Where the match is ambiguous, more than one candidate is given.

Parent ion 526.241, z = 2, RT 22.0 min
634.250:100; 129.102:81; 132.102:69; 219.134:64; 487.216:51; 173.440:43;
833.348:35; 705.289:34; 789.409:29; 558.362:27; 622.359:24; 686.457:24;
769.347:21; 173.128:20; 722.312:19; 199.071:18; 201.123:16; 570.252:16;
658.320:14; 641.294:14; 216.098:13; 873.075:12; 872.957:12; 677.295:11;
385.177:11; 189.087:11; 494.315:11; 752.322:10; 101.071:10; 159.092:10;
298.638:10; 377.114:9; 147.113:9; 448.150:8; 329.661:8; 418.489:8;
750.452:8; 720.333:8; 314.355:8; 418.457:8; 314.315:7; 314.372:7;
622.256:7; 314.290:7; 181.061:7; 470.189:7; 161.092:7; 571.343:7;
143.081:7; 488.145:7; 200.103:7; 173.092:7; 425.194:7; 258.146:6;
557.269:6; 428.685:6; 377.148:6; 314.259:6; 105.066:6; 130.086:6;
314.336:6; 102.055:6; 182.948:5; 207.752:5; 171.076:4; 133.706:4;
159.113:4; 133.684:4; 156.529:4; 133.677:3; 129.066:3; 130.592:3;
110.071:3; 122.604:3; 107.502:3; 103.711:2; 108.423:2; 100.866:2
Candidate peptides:
- KENDM[Oxidation]AQSL [0.99]
Modified residues: oxidation on M5
Elemental formula: C41H70N12O18S
Monoisotopic mass: 1050.4652 Da
Share of listed intensity explained: 43%
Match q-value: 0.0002
Protein: NUAK family SNF1-like kinase 2 (NUAK2, Q9H093)
Residues: 379-387
Protein's organism: Homo sapiens
Precursor neutral mass: 1050.467 Da
Order not shown by the fragments: K1-E2, N3-D4
Peak assignments: Imm-Q = 101.071 | Imm-E = 102.055 | y1 = 132.102 | y2-H2O = 201.123 | y2 = 219.134 | b2 = 258.146 | int NDM[Oxidation] = 377.114 | int NDM[Oxidation]A = 448.150 | b4-NH3 = 470.189 | b4 = 487.216 | b5-CH4SO = 570.252 | b5 = 634.250 | b6-CH4SO = 641.294 | a6 = 677.295 | b6 = 705.289 | b7-CH4SO = 769.347 | b7 = 833.348

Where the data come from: The sample under study is from Homo sapiens. No protease was added before measurement. These spectra were measured on Orbitrap Fusion.